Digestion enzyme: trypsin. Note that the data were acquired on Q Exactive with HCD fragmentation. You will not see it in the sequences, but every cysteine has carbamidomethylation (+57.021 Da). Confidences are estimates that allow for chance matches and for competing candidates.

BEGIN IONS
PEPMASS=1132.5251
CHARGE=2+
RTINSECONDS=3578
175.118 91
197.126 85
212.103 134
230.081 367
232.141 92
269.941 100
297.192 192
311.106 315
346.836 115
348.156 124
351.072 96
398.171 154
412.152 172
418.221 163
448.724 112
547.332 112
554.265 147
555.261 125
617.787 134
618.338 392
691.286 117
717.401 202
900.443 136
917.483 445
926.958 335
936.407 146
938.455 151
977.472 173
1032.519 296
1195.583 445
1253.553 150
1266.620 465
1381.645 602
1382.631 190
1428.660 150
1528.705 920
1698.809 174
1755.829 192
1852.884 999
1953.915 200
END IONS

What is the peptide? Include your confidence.
YM[Oxidation]TPGGIFDAYDAEVTVWGR - 99%

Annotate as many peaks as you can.
175.118: y1, 212.103: PGG internal, 232.141: y2, 311.106: b2, 348.156: b3-CH4SO, 412.152: b3, 418.221: y3, 618.338: y5, 717.401: y6, 900.443: y8-NH3, 917.483: y8, 926.958: y17²⁺, 977.472: y18²⁺, 1032.519: y9, 1195.583: y10, 1266.620: y11, 1381.645: y12, 1528.705: y13, 1698.809: y15, 1755.829: y16, 1852.884: y17, 1953.915: y18

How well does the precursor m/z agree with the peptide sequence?
Calculation gives m/z 1132.5201, hence an error of +4.4 ppm.